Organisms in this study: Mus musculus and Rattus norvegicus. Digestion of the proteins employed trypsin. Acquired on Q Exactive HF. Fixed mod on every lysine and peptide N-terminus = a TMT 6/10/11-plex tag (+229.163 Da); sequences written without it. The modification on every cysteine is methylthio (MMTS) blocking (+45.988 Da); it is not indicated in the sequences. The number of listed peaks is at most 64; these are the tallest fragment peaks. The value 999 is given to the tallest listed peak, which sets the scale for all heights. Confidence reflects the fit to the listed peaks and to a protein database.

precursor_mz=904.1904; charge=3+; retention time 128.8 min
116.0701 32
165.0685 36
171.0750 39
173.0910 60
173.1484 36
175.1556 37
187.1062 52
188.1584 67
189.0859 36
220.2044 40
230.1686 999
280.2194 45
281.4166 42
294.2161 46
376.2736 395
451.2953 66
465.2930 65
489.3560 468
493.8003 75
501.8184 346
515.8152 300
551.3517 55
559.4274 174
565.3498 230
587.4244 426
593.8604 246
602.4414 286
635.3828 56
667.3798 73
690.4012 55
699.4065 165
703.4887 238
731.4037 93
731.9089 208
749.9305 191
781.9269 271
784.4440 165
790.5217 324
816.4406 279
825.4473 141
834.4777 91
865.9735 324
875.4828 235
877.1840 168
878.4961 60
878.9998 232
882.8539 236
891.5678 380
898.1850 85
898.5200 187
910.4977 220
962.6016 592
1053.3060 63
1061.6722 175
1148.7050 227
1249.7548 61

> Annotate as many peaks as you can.
171.0750: internal ST-H2O, 173.0910: internal AT, 187.1062: internal SV, 189.0859: internal ST, 230.1686: intact tag, 294.2161: b1^2, 376.2736: y1, 465.2930: b5^2, 489.3560: y2, 515.8152: b6^2, 559.4274: a1, 565.3498: b7^2, 587.4244: b1, 593.8604: b8^2, 602.4414: y3, 667.3798: b9^2, 703.4887: y4, 731.4037: b10^2, 781.9269: b11^2, 790.5217: y5, 816.4406: b12-H2O^2, 825.4473: b12^2, 865.9735: b13-H2O^2, 882.8539: parent-CH4SO^3, 891.5678: y6, 898.1850: parent-H2O^3, 898.5200: parent-NH3^3, 910.4977: b14^2, 962.6016: y7, 1061.6722: y8, 1148.7050: y9, 1249.7548: y10

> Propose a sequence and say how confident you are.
{"KPTGSTVGM(ox)QTSVATSTLLK": "very strong, 99%"}

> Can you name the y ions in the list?
y1, y2, y3, y4, y5, y6, y7, y8, y9 and y10.